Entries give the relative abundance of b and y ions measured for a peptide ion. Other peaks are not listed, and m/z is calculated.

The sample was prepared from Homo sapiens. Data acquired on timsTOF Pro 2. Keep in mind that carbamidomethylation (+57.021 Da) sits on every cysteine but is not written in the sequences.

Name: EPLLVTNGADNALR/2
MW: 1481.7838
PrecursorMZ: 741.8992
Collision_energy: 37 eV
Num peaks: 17
227.103 32 b2
340.187 78 b3
359.240 37 y3
453.271 62 b4
473.283 65 y4
552.339 57 b5
588.310 13 y5
653.387 50 b6
659.347 26 y6
716.369 61 y7
767.430 14 b7
830.411 74 y8
931.459 85 y9
1010.515 54 b10
1030.528 100 y10
1143.612 31 y11
1256.696 15 y12

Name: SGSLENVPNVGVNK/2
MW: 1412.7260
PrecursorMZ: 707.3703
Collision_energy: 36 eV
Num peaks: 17
232.093 17 b3
261.156 20 y2
345.177 7 b4
417.246 22 y4
474.219 27 b5
516.314 22 y5
588.262 16 b6
630.357 12 y6
687.331 26 b7
727.410 100 y7
826.478 24 y8
940.521 14 y9
997.495 16 b10
1054.516 6 b11
1069.564 15 y10
1153.585 5 b12
1182.648 8 y11

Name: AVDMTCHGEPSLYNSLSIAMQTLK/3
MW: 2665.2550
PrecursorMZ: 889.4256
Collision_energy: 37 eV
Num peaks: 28
286.140 100 b3
361.245 66 y3
489.303 42 y4
501.194 31 b9^2
546.310 30 y10^2
549.721 81 b10^2
603.332 45 y11^2
620.344 61 y5
691.381 44 y6
731.310 29 b13^2
788.332 34 b14^2
804.465 41 y7
831.848 10 b15^2
833.448 47 y15^2
891.497 33 y8
931.906 36 b17^2
988.448 46 b18^2
1001.382 48 b9
1004.581 34 y9
1023.967 51 b19^2
1091.613 44 y10
1098.434 6 b10
1185.466 9 b11
1191.068 44 y21^2
1205.656 34 y11
1298.550 27 b12
1368.719 14 y12
1575.657 6 b14

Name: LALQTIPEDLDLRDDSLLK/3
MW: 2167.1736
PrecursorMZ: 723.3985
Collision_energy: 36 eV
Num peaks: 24
260.197 12 y2
298.213 16 b3
373.281 16 y3
426.271 5 b4
460.313 13 y4
480.280 18 y8^2
527.319 13 b5
537.793 22 y9^2
575.340 17 y5
594.335 15 y10^2
640.403 9 b6
651.849 17 y11^2
690.367 14 y6
764.896 100 y13^2
821.438 46 y14^2
871.962 24 y15^2
935.991 25 y16^2
959.552 13 y8
992.534 14 y17^2
1028.052 9 y18^2
1074.579 3 y9
1302.690 9 y11
1431.733 7 y12
1528.785 5 y13

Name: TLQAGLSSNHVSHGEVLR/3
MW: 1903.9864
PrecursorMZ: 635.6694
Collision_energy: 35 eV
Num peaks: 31
215.139 30 b2
288.203 23 y2
343.198 24 b3
355.701 27 y6^2
387.271 17 y3
399.217 28 y7^2
414.235 22 b4
471.256 17 b5
516.314 10 y4
517.281 18 y9^2
573.336 70 y5
574.302 30 y10^2
584.340 13 b6
617.818 28 y11^2
661.334 83 y12^2
666.836 18 b13^2
695.347 15 b14^2
710.394 50 y6
717.876 25 y13^2
746.387 84 y14^2
781.905 69 y15^2
797.426 100 y7
845.935 35 y16^2
896.495 45 y8
1033.554 14 y9
1147.597 18 y10
1195.607 10 b12
1234.629 11 y11
1321.661 4 y12
1389.687 11 b14
1434.745 15 y13

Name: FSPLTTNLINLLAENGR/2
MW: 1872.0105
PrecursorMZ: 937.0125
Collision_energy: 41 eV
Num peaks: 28
232.140 14 y2
235.108 4 b2
332.160 16 b3
346.183 44 y3
445.245 23 b4
475.226 47 y4
546.263 90 y5
546.292 28 b5
647.340 17 b6
659.347 81 y6
761.383 15 b7
772.431 35 y7
874.467 73 b8
886.474 100 y8
987.551 24 b9
999.558 91 y9
1101.594 9 b10
1112.642 31 y10
1214.678 14 b11
1226.685 24 y11
1327.733 24 y12
1327.762 20 b12
1398.799 8 b13
1428.781 21 y13
1527.842 3 b14
1541.865 6 y14
1638.917 5 y15
1641.885 4 b15

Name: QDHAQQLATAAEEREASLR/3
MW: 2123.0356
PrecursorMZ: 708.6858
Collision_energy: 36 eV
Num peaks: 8
381.152 49 b3
452.189 54 b4
652.334 72 y12^2
708.306 82 b6
731.416 37 y6
772.905 90 y14^2
836.934 100 y15^2
875.411 66 b16^2

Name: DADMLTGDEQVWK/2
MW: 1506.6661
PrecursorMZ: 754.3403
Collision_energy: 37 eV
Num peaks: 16
302.098 100 b3
333.192 39 y2
432.261 27 y3
433.139 38 b4
546.223 44 b5
560.319 40 y4
647.271 50 b6
689.362 54 y5
704.292 20 b7
804.389 76 y6
861.410 84 y7
962.458 79 y8
1075.542 42 y9
1175.489 45 b11
1206.582 16 y10
1321.609 27 y11